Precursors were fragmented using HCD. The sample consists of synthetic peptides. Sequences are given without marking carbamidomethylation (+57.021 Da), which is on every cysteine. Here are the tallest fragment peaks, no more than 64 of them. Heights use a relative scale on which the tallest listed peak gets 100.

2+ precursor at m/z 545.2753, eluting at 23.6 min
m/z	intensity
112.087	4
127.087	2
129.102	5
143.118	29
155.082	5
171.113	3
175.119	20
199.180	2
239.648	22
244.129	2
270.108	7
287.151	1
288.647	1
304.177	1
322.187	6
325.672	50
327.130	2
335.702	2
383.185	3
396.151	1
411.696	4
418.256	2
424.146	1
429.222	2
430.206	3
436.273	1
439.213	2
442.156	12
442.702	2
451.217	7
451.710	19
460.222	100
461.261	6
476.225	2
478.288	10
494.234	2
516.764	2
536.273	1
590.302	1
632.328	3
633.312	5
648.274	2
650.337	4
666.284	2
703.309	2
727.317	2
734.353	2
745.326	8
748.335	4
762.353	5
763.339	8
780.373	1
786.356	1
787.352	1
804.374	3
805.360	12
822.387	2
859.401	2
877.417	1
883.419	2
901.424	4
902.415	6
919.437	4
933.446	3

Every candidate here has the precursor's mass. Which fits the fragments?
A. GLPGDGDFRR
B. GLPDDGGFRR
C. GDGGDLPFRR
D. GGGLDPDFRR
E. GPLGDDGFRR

Selected: A, GLPGDGDFRR. In terms of matched b and y ions, the counts are 11 for A, 8 for B, 3 for C, 3 for D and 9 for E.

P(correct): 0.98
Interpreted peaks: 112.087: imm R-17; 127.087: int. PG-28; 143.118: a2; 155.082: int. PG; 171.113: b2; 175.119: y1; 270.108: int. PGD; 304.177: int. FR; 325.672: y5^2; 327.130: int. PGDG; 383.185: y6^2; 411.696: y7^2; 442.156: int. PGDGD; 451.217: y8-18^2; 451.710: y8-17^2; 460.222: y8^2; 461.261: y3-17; 476.225: int. GDFR; 478.288: y3; 516.764: y9^2; 536.273: parent-18^2; 632.328: y5-18; 633.312: y5-17; 650.337: y5; 748.335: y6-17; 804.374: y7-18; 805.360: y7-17; 822.387: y7; 901.424: y8-18; 902.415: y8-17; 919.437: y8